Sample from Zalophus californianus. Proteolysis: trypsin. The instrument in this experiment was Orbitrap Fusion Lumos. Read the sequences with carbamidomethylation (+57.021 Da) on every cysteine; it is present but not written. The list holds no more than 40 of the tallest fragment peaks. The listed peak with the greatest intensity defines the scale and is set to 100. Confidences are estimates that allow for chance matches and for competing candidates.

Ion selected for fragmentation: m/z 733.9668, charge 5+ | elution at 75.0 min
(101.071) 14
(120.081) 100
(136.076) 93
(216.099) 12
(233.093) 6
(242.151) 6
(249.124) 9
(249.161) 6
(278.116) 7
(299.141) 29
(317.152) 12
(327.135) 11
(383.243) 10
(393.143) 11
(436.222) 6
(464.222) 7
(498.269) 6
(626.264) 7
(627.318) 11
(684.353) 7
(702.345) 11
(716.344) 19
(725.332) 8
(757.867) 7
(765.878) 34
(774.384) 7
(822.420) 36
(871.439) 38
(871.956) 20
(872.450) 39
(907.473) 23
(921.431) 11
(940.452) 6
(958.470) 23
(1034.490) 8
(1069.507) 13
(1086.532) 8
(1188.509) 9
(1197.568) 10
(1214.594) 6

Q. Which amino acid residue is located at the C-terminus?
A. K = lysine.

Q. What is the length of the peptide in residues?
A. It contains 31 residues.

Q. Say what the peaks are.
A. F immonium at 120.081, Y immonium at 136.076, b15++ isotope at 872.450, y7 at 871.439, b14++ at 822.420, b13++ at 765.878, y8 at 958.470, b16++ at 907.473, b15++ at 871.956, b12++ at 716.344, Q immonium at 101.071, y9-NH3 at 1069.507, int(SQ) at 216.099, b3 at 393.143, y5 at 627.318, y3 at 383.243, y10-NH3 at 1197.568, y9 at 1086.532, int(PFEDHV) at 725.332, b2 at 278.116, y6 at 774.384, int(PFEDH) at 626.264, y8-H2O at 940.452, y10 at 1214.594, y7++ at 436.222, int(LQ) at 242.151, y4 at 498.269

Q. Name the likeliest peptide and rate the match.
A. YNDLGEEHFRGLVLVAFSQYLQQSPFEDHVK - confident

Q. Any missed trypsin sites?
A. Missed after R10; count 1.

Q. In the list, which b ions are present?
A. b2, b3, b12, b13, b14, b15 and b16.

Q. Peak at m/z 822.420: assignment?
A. The ion b14++ gives the peak at m/z 822.420; it corresponds to the first 14 residues (YNDLGEEHFRGLVL), charge 2+.

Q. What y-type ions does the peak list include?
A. y3, y4, y5, y6, y7, y8, y9 and y10.